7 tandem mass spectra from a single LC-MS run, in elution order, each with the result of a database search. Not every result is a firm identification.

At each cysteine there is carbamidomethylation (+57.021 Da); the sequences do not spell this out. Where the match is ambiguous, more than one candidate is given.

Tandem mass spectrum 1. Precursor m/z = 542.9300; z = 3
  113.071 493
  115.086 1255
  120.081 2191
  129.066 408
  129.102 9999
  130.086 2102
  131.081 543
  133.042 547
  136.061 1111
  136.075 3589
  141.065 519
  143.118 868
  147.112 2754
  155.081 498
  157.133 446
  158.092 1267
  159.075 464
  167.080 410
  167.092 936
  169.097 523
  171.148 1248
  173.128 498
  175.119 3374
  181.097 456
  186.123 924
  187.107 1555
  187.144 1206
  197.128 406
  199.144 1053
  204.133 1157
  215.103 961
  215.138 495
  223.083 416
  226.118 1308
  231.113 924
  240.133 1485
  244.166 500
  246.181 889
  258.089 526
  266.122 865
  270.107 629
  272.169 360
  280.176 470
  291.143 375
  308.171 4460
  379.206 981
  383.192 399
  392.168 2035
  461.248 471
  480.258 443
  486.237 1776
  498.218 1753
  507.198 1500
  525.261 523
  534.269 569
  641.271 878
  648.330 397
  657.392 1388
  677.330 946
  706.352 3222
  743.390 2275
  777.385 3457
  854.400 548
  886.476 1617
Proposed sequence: EKPCSGPQPGDIDVK, probability 0.60
Explained peaks: y1-H2O 129.102 | y1-NH3 130.086 | imm. C(cam) 133.042 | y1 147.112 | b3-H2O^2 169.097 | b2-H2O 240.133 | y2 246.181 | b6-H2O 641.271 | y7 743.390

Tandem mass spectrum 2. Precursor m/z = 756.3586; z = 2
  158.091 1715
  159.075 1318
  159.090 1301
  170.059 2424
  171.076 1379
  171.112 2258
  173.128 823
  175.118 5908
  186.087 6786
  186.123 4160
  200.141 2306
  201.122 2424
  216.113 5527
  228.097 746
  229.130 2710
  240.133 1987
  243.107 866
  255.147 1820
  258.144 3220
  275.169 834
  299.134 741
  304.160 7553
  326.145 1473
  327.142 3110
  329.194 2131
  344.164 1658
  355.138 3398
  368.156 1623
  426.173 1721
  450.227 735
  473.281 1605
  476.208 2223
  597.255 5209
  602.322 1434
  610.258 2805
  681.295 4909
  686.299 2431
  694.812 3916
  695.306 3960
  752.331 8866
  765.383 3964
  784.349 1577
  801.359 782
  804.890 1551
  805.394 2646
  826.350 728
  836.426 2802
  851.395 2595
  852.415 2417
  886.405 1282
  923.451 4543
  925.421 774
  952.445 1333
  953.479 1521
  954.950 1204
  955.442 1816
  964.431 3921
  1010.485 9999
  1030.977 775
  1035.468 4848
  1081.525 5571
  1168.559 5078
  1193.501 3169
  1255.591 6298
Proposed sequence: GAGASSASSAYENLAR, probability 0.99
Chemical formula: C61H98N20O25 | Error: +1.0 ppm | Stretches of unproven order: G1-G3, N13-A15
Explained peaks: a3 158.091 | y1 175.118 | b3 186.087 | y2-NH3 229.130 | b5-H2O 326.145 | y4 473.281 | y5 602.322 | y6 765.383 | y7 836.426 | y8 923.451 | y9 1010.485 | y10 1081.525 | y11 1168.559 | y12 1255.591

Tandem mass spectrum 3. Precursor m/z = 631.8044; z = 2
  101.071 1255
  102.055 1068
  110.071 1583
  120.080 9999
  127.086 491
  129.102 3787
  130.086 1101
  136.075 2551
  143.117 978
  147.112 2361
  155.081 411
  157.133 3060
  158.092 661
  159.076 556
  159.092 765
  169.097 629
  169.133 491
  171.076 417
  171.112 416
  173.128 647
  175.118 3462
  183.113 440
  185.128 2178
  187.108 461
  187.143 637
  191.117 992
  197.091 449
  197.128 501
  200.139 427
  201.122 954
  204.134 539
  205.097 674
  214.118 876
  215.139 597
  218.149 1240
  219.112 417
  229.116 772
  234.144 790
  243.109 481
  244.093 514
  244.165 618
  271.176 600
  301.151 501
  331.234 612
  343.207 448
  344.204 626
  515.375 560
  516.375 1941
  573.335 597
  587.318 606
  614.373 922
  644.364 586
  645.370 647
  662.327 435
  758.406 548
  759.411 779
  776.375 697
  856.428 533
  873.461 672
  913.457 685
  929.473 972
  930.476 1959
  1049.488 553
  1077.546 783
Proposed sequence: VNSWNADELSK, probability 0.90
Chemical formula: C54H83N15O20 | Error: +0.3 ppm | Stretches of unproven order: V1-N2, A6-L9
Explained peaks: imm. E 102.055 | y1-H2O 129.102 | y1-NH3 130.086 | y1 147.112 | imm. W 159.092 | b2-NH3 197.091 | b2 214.118 | y2 234.144 | b3 301.151 | y6 662.327 | y7 776.375 | y9 1049.488

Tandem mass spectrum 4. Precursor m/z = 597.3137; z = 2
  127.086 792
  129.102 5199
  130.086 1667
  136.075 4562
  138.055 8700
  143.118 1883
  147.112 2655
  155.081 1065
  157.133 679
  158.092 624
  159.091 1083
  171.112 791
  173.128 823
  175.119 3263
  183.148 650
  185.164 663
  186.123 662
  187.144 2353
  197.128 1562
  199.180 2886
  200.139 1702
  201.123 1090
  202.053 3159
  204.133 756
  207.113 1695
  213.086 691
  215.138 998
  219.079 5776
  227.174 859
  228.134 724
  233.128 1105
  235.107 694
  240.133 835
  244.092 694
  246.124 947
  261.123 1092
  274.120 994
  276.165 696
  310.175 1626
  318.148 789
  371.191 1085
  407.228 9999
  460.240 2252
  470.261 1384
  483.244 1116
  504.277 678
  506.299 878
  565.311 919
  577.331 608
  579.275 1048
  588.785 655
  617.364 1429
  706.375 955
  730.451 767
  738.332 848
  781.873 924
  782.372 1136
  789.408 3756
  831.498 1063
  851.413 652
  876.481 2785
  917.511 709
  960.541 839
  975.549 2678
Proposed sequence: AM[Oxidation]VGLEAVPYK, probability 0.99
Chemical formula: C54H88N12O16S | Error: -2.8 ppm | Stretches of unproven order: A1-M2, G4-L5
Explained peaks: y1-H2O 129.102 | y1-NH3 130.086 | imm. Y 136.075 | y1 147.112 | b2-CH4SO 155.081 | b2 219.079 | y2 310.175 | b3 318.148 | int. GLEA 371.191 | y3 407.228 | y4 506.299 | precursor-CH4SO^2 565.311 | y5 577.331 | y6 706.375 | y8 876.481 | y9 975.549

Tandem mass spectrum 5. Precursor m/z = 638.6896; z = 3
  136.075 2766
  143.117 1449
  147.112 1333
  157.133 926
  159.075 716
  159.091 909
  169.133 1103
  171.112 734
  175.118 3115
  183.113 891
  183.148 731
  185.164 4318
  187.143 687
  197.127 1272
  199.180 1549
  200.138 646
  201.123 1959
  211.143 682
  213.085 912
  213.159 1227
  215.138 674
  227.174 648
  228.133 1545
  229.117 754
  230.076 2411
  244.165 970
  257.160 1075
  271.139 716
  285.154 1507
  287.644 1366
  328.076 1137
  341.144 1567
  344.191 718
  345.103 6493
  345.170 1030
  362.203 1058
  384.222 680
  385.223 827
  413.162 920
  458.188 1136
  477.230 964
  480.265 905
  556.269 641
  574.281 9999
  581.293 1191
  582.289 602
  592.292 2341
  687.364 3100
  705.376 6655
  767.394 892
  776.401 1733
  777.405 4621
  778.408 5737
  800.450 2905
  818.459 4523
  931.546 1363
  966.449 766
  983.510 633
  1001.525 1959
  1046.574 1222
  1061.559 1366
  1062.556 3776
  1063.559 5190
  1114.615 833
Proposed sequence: VKDTLTATGGGILLPDQSK, probability 0.90
Chemical formula: C83H144N22O29 | Error: +0.0 ppm | Stretches of unproven order: V1-G11, Q17-S18
Explained peaks: y1 147.112 | b2-NH3 211.143 | int. GGI 228.133 | int. GGGI 285.154 | y5^2 287.644 | int. PDQ 341.144 | y6^2 344.191 | y3 362.203 | y4 477.230 | y5-H2O 556.269 | y5 574.281 | y6 687.364 | y7 800.450 | b11-H2O 983.510 | b11 1001.525 | b12 1114.615

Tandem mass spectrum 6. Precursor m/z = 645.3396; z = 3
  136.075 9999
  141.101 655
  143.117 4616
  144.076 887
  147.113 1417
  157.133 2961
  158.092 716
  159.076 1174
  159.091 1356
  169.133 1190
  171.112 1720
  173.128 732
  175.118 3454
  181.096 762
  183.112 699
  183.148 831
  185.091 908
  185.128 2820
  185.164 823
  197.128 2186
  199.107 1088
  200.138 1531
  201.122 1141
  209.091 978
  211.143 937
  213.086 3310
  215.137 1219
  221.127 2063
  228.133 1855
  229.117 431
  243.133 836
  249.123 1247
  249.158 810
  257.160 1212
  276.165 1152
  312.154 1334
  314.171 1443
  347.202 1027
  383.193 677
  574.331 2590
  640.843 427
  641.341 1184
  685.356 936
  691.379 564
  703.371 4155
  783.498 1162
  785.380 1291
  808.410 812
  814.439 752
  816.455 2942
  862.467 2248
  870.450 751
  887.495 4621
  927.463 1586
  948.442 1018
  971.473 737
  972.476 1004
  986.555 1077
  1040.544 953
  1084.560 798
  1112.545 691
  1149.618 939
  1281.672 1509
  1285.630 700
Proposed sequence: AVGATANAEYVAIENLATR, probability 0.99
Chemical formula: C83H136N24O29 | Error: +3.3 ppm | Stretches of unproven order: A1-V2, A4-E9, N15-L16
Explained peaks: imm. Y 136.075 | a2 143.117 | int. AI-CO 157.133 | y1-NH3 158.092 | b2 171.112 | y1 175.118 | int. AI 185.128 | a3 200.138 | int. IE-CO 215.137 | b3 228.133 | int. IE 243.133 | y2 276.165 | int. AIE 314.171 | y3 347.202 | y5 574.331 | y6-H2O 685.356 | y6 703.371 | b9 785.380 | y7 816.455 | y8 887.495 | b10 948.442 | y9 986.555 | y10 1149.618

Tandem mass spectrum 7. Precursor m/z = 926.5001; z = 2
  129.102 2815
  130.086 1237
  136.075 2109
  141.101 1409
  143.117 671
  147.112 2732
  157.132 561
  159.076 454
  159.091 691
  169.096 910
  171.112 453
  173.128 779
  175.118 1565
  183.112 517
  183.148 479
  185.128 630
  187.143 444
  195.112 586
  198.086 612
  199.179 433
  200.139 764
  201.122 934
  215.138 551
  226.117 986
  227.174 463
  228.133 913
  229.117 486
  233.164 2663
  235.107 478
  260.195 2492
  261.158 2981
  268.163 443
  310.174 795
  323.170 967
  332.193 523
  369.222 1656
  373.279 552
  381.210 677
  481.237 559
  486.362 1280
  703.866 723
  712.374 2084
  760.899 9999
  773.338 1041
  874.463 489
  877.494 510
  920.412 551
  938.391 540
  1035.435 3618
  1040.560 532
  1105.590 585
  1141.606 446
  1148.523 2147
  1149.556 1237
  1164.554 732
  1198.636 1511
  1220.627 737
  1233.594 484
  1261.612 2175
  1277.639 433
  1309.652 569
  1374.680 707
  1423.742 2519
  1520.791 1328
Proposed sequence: FLAPPQGTYEFDLLIK, probability 0.99
Chemical formula: C90H134N18O24 | Error: +2.1 ppm | Stretches of unproven order: F1-L2, P5-Q6, E10-D12
Explained peaks: y1-H2O 129.102 | y1-NH3 130.086 | imm. Y 136.075 | int. AP-CO 141.101 | y1 147.112 | int. LA-CO 157.132 | int. GT 159.076 | int. AP 169.096 | int. LA 185.128 | int. PP 195.112 | int. LL-CO 199.179 | int. DL-CO 201.122 | int. PQ 226.117 | int. LL 227.174 | int. DL 229.117 | a2 233.164 | y2 260.195 | b2 261.158 | int. PPQ 323.170 | b3 332.193 | y3 373.279 | int. PPQGT 481.237 | y4 486.362 | y12-NH3^2 703.866 | y12^2 712.374 | y13^2 760.899 | y7 877.494 | y8 1040.560 | y9 1141.606 | y10 1198.636 | b11-H2O 1233.594 | y11-NH3 1309.652 | y12 1423.742 | y13 1520.791

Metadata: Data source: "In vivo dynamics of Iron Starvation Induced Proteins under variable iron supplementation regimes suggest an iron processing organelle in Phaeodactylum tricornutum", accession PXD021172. Species sampled: Phaeodactylum tricornutum. Recorded for this sample: material: cells. The sample was digested using trypsin. The spectra were recorded on Q Exactive Plus.